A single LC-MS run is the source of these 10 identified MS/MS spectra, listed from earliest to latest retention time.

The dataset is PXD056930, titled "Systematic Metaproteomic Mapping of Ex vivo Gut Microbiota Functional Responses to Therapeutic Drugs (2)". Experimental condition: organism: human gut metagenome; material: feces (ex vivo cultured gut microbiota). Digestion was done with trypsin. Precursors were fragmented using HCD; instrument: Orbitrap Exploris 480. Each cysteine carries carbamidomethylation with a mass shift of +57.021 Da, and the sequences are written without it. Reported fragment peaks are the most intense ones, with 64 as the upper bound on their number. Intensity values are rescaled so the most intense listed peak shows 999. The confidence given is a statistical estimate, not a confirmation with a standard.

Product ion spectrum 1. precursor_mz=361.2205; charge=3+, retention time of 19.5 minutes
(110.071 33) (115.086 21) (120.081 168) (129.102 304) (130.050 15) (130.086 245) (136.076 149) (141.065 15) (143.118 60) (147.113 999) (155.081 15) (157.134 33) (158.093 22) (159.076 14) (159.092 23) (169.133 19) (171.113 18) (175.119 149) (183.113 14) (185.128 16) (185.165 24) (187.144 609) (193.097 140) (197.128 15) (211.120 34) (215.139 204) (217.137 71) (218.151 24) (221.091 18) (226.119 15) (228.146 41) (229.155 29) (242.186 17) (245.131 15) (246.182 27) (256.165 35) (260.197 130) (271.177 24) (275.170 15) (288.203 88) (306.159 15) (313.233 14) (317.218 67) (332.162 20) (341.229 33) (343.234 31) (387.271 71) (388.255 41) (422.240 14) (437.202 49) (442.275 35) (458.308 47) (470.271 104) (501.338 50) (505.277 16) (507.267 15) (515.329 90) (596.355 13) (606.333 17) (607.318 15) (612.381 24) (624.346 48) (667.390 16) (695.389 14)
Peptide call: ARIEPGAVIR, probability 0.99
Fragment annotation:
158.09  y1-NH3
175.12  y1
211.12  b2-NH3
228.15  b2
271.18  y2-NH3
288.20  y2
313.23  a3
341.23  b3
387.27  y3
442.28  a4
458.31  y4
470.27  b4
515.33  y5
596.36  a6
606.33  b6-H2O
607.32  b6-NH3
612.38  y6
624.35  b6
667.39  a7
695.39  b7

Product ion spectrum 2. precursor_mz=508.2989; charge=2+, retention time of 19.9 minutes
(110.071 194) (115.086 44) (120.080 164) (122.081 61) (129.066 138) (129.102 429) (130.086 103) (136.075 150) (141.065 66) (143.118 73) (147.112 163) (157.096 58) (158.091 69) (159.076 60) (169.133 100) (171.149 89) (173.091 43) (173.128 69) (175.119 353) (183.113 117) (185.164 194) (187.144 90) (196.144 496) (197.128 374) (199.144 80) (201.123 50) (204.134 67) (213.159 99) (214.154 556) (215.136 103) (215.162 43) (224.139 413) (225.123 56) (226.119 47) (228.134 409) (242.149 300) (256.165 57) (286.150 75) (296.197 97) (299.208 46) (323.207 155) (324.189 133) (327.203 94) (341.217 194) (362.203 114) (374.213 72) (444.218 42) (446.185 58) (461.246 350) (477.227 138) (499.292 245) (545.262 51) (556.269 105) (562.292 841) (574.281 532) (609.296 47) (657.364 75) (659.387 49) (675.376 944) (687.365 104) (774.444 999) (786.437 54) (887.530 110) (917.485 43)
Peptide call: QLVLTSAQR, probability 0.99
Fragment annotation:
141.07  int SA-H2O
158.09  y1-NH3
159.08  int SA
175.12  y1
185.16  int LV-CO
213.16  int LV
214.15  a2
224.14  b2-H2O
225.12  b2-NH3
242.15  b2
286.15  y2-NH3
323.21  b3-H2O
324.19  b3-NH3
341.22  b3
374.21  y3
444.22  y4-NH3
461.25  y4
499.29  precursor-H2O 2+
545.26  y5-NH3
562.29  y5
657.36  y6-H2O
675.38  y6
774.44  y7
887.53  y8

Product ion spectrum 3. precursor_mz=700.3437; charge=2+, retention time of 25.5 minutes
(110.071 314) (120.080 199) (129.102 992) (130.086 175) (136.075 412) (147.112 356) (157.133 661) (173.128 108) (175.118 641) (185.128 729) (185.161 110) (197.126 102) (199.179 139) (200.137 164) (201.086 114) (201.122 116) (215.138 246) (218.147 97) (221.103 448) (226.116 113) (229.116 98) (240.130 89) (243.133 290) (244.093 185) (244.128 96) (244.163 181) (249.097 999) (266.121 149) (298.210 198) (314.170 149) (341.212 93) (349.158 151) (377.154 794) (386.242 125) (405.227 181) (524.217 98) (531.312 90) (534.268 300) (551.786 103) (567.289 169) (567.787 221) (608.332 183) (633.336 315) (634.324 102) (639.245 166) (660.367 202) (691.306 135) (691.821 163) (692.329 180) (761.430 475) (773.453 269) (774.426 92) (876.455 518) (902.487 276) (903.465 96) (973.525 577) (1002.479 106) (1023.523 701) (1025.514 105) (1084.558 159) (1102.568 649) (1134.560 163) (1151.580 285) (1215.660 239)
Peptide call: [Gln->pyro-Glu]-QHQFDKVEMVR, probability 0.99
Fragment annotation:
110.07  Imm-H
120.08  Imm-F
175.12  y1
201.12  int VE-CO
221.10  a2
229.12  int VE
244.13  int DK
249.10  b2
349.16  a3
377.15  b3
405.23  y3
524.22  b4
534.27  y4
567.29  y9-H2O 2+
567.79  y9-NH3 2+
633.34  y5
639.25  b5
691.82  precursor-NH3 2+
692.33  precursor-NH3 2+ isotope
761.43  y6
876.46  y7
1023.52  y8
1134.56  y9-NH3
1151.58  y9
Probably co-isolated: ALIEAELEQQKK, 2+, precursor 700.39. Ions: y1 147.11, b2 185.13, b3 298.21, y5 660.37, y6 773.45, y7 902.49, y8 973.53, y9 1102.57

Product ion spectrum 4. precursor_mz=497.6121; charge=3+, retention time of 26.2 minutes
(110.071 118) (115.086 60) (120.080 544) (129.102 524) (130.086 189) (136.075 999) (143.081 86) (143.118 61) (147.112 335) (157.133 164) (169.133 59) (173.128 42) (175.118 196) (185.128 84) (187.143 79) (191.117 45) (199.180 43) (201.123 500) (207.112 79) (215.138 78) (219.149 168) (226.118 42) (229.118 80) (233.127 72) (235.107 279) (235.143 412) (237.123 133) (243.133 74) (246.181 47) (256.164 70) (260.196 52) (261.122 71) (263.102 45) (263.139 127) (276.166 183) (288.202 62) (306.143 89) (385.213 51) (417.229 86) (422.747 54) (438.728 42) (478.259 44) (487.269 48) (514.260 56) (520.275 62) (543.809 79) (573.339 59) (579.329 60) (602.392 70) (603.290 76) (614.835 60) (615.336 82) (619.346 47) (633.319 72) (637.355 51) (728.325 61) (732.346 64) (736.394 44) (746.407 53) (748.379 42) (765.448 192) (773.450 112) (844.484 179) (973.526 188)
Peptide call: VYAAIEAGDKAAALK, probability 0.99
Fragment annotation:
129.10  y1-H2O
130.09  y1-NH3
136.08  Imm-Y
147.11  y1
235.14  a2
256.16  int AAI
260.20  y2
263.14  b2
306.14  int YAA
422.75  y9 2+
478.26  y10-H2O 2+
487.27  y10 2+
543.81  y11 2+
579.33  y12 2+
773.45  y8
844.48  y9
973.53  y10

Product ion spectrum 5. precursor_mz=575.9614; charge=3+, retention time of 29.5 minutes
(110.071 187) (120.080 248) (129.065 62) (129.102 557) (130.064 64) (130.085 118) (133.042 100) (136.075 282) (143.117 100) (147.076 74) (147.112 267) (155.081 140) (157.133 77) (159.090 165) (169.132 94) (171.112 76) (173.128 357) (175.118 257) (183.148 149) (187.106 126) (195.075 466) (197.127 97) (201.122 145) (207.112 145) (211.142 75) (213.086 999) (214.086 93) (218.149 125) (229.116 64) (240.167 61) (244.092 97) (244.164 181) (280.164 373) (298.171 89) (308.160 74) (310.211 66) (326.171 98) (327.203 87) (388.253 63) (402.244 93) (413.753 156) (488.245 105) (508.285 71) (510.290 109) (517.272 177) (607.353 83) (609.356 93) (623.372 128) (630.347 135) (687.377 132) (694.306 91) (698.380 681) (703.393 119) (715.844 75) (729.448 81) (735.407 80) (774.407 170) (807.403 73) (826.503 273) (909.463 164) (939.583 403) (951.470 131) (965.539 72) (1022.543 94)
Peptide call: SIHGLVQGCSGIDLNR, probability 0.99
Fragment annotation:
110.07  Imm-H
133.04  Imm-C(cam)
173.13  a2
175.12  y1
201.12  b2
402.24  y3
508.29  b5
517.27  y4
607.35  b6
687.38  y6
735.41  b7
774.41  y7

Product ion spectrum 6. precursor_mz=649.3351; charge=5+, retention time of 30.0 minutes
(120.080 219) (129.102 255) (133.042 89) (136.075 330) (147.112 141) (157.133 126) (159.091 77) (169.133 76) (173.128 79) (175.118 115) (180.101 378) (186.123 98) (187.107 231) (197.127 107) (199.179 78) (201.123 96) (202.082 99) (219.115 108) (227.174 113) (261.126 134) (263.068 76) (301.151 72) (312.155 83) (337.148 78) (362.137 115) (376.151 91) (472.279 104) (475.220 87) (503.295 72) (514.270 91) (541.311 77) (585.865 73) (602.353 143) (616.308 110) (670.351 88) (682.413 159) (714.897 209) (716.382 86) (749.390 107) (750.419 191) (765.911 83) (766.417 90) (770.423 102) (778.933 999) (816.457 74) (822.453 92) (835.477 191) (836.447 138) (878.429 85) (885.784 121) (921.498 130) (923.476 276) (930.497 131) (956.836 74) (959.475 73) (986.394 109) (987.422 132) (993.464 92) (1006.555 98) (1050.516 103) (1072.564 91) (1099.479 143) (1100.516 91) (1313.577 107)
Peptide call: IM[Oxidation]DVLGRPIDDCGDIGAEEVRPIHRPAPK, probability 0.90
Fragment annotation:
129.10  y1-H2O
133.04  Imm-C(cam)
147.11  y1
197.13  b2-CH4SO
261.13  b2
312.16  b3-CH4SO
362.14  int M[Oxidation]DV
376.15  b3
475.22  b4
585.87  y10 2+
714.90  y12 2+
750.42  y13 2+
770.42  y14-NH3 2+
778.93  y14 2+
835.48  y15 2+
885.78  y24 3+
921.50  y17 2+
923.48  y25 3+
1050.52  y19-NH3 2+

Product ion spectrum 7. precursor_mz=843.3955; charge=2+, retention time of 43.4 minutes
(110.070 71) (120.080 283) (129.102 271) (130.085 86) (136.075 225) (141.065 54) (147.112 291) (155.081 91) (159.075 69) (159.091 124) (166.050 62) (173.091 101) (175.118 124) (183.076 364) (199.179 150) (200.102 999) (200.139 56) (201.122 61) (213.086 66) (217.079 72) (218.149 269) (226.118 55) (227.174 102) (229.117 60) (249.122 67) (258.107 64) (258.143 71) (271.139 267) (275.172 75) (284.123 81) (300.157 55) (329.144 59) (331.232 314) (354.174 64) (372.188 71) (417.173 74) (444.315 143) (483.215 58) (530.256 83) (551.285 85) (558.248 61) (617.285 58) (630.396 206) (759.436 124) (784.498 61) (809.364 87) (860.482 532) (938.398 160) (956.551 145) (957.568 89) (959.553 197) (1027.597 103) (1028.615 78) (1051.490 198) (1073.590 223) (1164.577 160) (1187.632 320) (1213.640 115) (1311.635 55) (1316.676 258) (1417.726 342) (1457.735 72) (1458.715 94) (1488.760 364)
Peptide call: GTDTFLIEEEFEQK, probability 0.99
Fragment annotation:
120.08  Imm-F
129.10  y1-H2O
130.09  y1-NH3
141.07  b2-H2O
147.11  y1
159.08  b2
258.14  y2-NH3
275.17  y2
551.29  y4
617.29  b6-H2O
809.36  y6
938.40  y7
1051.49  y8
1164.58  y9
1311.64  y10

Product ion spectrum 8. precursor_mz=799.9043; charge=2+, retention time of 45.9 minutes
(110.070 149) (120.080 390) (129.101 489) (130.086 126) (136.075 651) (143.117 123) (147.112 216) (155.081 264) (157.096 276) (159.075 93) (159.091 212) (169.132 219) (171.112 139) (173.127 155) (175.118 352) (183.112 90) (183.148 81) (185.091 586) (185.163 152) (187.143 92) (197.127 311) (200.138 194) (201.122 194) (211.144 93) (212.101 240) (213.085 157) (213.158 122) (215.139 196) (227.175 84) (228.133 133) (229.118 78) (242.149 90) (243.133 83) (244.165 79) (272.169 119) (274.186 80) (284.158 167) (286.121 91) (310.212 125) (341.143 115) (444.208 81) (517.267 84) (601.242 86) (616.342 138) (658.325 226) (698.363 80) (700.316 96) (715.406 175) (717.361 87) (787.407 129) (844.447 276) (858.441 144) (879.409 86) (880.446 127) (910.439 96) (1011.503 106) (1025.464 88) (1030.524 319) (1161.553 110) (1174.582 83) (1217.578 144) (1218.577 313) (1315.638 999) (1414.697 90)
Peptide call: SPVPGMWEVVVQDR, probability 0.99
Fragment annotation:
157.10  a2
159.09  Imm-W
175.12  y1
185.09  b2
284.16  b3
286.12  int PGM
517.27  y4
601.24  int PGMWE
616.34  y5
658.33  y11 2+
715.41  y6
844.45  y7
1030.52  y8
1161.55  y9
1218.58  y10
1315.64  y11
1414.70  y12

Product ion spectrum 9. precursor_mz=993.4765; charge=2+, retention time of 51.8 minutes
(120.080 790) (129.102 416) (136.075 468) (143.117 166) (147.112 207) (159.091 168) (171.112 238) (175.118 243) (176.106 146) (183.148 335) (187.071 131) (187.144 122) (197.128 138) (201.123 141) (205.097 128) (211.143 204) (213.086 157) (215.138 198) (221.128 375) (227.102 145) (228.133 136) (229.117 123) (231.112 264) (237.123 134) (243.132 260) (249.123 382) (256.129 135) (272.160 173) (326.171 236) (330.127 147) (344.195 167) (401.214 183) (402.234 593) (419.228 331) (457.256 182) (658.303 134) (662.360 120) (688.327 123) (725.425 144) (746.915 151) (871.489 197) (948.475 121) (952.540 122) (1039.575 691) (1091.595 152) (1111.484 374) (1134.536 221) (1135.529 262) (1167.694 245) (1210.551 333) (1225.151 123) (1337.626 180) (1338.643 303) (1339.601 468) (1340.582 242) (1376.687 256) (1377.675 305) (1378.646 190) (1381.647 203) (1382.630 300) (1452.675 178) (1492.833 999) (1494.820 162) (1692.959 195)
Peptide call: FGLSELEVTDEVFESER, probability 0.90
Fragment annotation:
120.08  Imm-F
175.12  y1
205.10  b2
1111.48  y9
1210.55  y10
1339.60  y11
1452.68  y12
Probably co-isolated: FTIGIVDDVTNLSLPEVKPAPITSAPGTK, 3+, precursor 994.22. Ions: y1 147.11, b2 249.12, y4 402.23, b4 419.23, y9 871.49, y11 1039.58, y15 1492.83

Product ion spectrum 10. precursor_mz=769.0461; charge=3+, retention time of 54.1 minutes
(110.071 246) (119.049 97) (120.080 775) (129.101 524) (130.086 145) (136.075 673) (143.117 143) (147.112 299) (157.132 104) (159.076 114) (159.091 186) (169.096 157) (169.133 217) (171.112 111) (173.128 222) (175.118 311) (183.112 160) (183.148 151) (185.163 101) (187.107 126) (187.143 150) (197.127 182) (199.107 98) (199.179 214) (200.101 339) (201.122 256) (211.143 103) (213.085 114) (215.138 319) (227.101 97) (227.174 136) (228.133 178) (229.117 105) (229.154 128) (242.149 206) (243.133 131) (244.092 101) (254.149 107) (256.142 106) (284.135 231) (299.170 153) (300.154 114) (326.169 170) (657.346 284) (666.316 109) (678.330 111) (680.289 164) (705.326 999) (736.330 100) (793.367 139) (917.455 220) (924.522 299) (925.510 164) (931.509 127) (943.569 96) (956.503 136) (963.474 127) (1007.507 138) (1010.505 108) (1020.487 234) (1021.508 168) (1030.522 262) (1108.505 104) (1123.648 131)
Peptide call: AQVASISAADEEIGGLIADAM[Oxidation]EK, probability 0.90
Fragment annotation:
129.10  y1-H2O
130.09  y1-NH3
147.11  y1
200.10  b2
299.17  b3
657.35  b7
680.29  y6
793.37  y7
956.50  y10-CH4SO
963.47  y9
1020.49  y10